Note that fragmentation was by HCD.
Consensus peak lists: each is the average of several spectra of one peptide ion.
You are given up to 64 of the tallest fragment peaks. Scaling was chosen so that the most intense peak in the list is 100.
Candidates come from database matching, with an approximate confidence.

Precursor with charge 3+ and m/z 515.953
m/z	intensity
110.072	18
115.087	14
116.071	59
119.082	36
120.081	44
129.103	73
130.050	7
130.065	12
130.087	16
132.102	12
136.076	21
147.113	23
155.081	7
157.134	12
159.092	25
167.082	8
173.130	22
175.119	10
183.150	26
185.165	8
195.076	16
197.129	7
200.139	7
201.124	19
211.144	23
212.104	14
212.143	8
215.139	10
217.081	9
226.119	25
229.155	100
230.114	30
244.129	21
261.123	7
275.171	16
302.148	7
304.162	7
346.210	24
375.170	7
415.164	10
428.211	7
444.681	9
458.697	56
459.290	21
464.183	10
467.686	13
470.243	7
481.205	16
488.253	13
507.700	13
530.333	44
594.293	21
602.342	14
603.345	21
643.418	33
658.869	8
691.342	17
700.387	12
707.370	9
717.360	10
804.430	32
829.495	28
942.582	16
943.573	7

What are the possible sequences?
TQMDKLWLALAGAK
Confidence in the match: 99%

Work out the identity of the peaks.
147.11 y1, 275.17 y3, 346.21 y4, 459.29 y5, 530.33 y6, 643.42 y7, 829.50 y8, 942.58 y9, 658.87 y12^2+, 230.11 b2, 717.36 b6, 700.39 b13^2+, 129.10 y1-18, 130.09 y1-17, 200.14 y2-18, 201.12 y2-17, 212.10 b2-18, 375.17 internal MDK, 488.25 internal MDKL, 159.09 imm W, 943.57 y9 13C

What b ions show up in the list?
b2, b6 and b13.

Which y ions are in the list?
y1, y3, y4, y5, y6, y7, y8, y9 and y12.

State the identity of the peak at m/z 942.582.
Identity of m/z 942.582: y9 - the last 9 residues (LWLALAGAK), charge 1+.